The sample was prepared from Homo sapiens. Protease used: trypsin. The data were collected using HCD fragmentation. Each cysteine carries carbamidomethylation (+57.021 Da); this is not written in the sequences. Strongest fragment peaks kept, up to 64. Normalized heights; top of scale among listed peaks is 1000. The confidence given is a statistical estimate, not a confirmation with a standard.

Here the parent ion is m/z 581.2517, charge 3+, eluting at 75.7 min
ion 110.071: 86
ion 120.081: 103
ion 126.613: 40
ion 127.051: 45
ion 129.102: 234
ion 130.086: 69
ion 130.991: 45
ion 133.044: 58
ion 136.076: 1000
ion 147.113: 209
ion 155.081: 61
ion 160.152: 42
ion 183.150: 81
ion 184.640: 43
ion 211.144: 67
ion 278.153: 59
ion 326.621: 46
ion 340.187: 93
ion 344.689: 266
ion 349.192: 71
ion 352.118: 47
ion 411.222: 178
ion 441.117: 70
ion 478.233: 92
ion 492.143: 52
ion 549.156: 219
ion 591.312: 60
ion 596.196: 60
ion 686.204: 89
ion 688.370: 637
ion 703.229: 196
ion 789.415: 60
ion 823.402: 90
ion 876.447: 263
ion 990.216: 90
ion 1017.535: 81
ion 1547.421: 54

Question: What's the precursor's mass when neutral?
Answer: The expression (m/z − 1.00728) × 3 evaluates to 1740.733 Da.

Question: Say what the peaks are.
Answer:
y1: 147.113
y2: 278.153
y3: 349.192
y4: 478.233
y5: 591.312
y6: 688.370
y6(2+): 344.689
y7: 789.415
y8: 876.447
b5: 549.156
b7: 703.229
y1-H2O: 129.102
y1-NH3: 130.086
b7-NH3: 686.204
a1: 133.044
int(GP): 155.081
int(PL-CO): 183.150
int(PL): 211.144
int(PLE): 340.187
int(PLEA): 411.222
immonium Y: 136.076

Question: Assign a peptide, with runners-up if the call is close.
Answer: CGNCGPGYSTPLEAMK
How sure: 0.99

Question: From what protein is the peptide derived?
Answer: Methanethiol oxidase (SELENBP1, Q13228), residues 5 to 20.

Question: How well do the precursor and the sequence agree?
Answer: The calculated value is m/z 581.2496, and the resulting error is +3.6 ppm.

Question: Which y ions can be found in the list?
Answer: y1, y2, y3, y4, y5, y6, y7 and y8.